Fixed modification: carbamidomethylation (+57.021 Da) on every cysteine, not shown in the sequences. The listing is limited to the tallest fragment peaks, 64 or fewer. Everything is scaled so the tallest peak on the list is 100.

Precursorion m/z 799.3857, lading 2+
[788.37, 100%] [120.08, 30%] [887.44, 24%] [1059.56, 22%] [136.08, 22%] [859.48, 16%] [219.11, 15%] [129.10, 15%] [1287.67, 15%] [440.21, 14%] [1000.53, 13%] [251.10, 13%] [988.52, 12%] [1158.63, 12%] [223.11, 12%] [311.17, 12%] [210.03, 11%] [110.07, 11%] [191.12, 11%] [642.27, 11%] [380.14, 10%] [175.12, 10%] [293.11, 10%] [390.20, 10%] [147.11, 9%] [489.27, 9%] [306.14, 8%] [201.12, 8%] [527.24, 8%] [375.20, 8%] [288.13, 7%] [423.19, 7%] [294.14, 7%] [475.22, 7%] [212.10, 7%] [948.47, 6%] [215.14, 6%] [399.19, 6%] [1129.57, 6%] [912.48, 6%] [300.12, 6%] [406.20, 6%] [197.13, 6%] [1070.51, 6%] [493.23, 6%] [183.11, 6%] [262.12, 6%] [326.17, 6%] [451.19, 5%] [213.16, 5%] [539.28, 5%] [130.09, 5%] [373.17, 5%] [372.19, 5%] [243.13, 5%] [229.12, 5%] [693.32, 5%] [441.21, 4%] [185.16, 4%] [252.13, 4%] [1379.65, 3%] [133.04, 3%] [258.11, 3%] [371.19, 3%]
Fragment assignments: 147.11: y(1) +K; 390.20: y(3) +QD; 489.27: y(4) +V; 788.37: y(7) +PSD; 887.44: y(8) +V; 1000.53: y(9) +L; 1129.57: y(10) +E; 1379.65: y(12) +SY; 219.11: b(2) +FA; 306.14: b(3) +S; 129.10: y(1)-H2O; 130.09: y(1)-NH3; 372.19: y(3)-H2O; 373.17: y(3)-NH3; 288.13: b(3)-H2O; 693.32: b(6)-H2O; 191.12: a(2); 185.16: int(LV-CO); 197.13: int(VP); 213.16: int(LV); 215.14: int(EL-CO); 223.11: int(SY-CO); 243.13: int(EL); 251.10: int(SY); 293.11: int(YE); 300.12: int(PSD); 380.14: int(SYE); 399.19: int(VPSD); 406.20: int(YEL); 493.23: int(SYEL); 527.24: int(PSDVQ); 642.27: int(PSDVQD); 120.08: Imm-F; 136.08: Imm-Y
Suggested sequence: FASYELVPSDVQDK
Chance of being right: 0.90
Chemical formula: C72H108N16O25 | Calculated monoisotopic mass: 1596.7672 Da | Error: -6.4 ppm | Share of listed intensity explained: 63% | Backbone bonds with an ion: 9 of 13 | Residues the ladder does not order: F1-A2, P8-D10, Q12-D13

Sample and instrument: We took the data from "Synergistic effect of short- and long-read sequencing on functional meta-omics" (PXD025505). The sample: organism: human gut metagenome; material: feces; clinical group: healthy; extract: protein fraction from sequential DNA/RNA/protein extraction, in-gel tryptic digest. Cleavage enzyme: trypsin. Acquisition instrument: Q Exactive HF.